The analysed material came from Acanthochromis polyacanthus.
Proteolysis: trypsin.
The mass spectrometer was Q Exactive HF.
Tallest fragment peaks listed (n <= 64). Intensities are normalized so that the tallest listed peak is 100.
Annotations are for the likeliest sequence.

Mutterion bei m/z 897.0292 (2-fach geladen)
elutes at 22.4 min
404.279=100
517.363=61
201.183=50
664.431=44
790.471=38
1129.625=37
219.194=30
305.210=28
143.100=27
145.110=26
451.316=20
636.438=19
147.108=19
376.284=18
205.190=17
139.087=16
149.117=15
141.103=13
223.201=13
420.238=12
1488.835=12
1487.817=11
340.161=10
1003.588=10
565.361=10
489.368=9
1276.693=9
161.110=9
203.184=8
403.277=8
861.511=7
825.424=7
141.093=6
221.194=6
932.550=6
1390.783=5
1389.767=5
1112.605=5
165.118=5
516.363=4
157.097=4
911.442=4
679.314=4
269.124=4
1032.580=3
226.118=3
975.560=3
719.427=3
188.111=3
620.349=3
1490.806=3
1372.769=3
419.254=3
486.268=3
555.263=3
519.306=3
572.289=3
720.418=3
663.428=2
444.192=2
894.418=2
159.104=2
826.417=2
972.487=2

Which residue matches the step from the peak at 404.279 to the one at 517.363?
Here the gap is 113.084, a match for leucine or isoleucine (L/I) with its residue mass of 113.084.

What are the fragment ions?
451.316 = y1 +K[iTRAQ8plex], 565.361 = y2 +N, 790.471 = y4 +PQ, 861.511 = y5 +A, 975.560 = y6 +N, 1032.580 = y7 +G, 1129.625 = y8 +P, 1276.693 = y9 +F, 1389.767 = y10 +L, 404.279 = b1 +[iTRAQ8plex]-V, 517.363 = b2 +L, 664.431 = b3 +F, 932.550 = b6 +PGN, 1003.588 = b7 +A, 1112.605 = y8-NH3, 1372.769 = y10-NH3, 376.284 = a1, 489.368 = a2, 636.438 = a3, 226.118 = PQ internal, 269.124 = PGN internal, 340.161 = PQN internal, 305.210 = intact tag

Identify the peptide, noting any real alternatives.
[iTRAQ8plex]-VLFPGNAPQNK[iTRAQ8plex] - near certain, 99%

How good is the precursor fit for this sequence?
The m/z should be 897.0301 in theory, so the error is -1.0 ppm.

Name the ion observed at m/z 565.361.
The ion observed at m/z 565.361 is y2. It represents the last 2 residues (NK), charge 1+.